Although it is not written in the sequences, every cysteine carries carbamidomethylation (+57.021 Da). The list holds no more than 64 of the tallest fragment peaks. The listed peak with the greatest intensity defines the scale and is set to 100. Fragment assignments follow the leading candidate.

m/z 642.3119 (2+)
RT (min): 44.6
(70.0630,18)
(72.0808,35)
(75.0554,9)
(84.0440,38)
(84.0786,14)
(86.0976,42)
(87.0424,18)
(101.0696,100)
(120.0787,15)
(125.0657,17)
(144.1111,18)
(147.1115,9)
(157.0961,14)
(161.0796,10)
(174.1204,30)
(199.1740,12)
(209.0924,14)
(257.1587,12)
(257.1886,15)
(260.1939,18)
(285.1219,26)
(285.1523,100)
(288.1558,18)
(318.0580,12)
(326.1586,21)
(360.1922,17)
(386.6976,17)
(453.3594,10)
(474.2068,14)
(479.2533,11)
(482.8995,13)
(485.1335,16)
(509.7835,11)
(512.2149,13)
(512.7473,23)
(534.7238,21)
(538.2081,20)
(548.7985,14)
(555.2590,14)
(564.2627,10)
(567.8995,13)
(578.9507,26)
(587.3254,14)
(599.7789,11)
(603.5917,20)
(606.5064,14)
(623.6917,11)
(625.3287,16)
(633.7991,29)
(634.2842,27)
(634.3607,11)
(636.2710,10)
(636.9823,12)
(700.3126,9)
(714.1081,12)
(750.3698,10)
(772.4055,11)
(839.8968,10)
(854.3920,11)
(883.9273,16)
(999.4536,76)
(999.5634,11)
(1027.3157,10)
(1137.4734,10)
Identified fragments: {"y1 +K": 147.1115, "y2 +L": 260.1939, "y8": 999.4536, "y9^2 +Q": 564.2627, "b2 +VG": 157.0961, "b3 +Q": 285.1523, "y9-H2O^2": 555.2590, "a3": 257.1587, "precursor-NH3^2": 633.7991, "imm P": 70.0630, "imm V": 72.0808, "imm Q-NH3": 84.0440, "imm K-NH3": 84.0786, "imm L/I": 86.0976, "imm Q": 101.0696, "imm F": 120.0787}
Proposed sequence: VGQPDCGYFLK
Confidence in the match: high, 90%
Modified residues: only the fixed ones; Monoisotopic mass: 1282.6016 Da; Mass error: +5.9 ppm; Cleavages seen: 4 of 10; Protein: Zinc finger CCCH domain-containing protein 3 (L484_009826, W9SF52); Protein positions: 90-100; Measured neutral mass: 1282.609 Da; Order taken from the database: V1-G2, P4-F9

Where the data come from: The sample was sourced from Morus alba. Conditions of this sample: material: suspension culture cells; extract: total protein, phenol extraction, tryptic digest. Digestion of the proteins employed trypsin. Run on 6550 iFunnel Q-TOF LC/MS, fragmented with CID.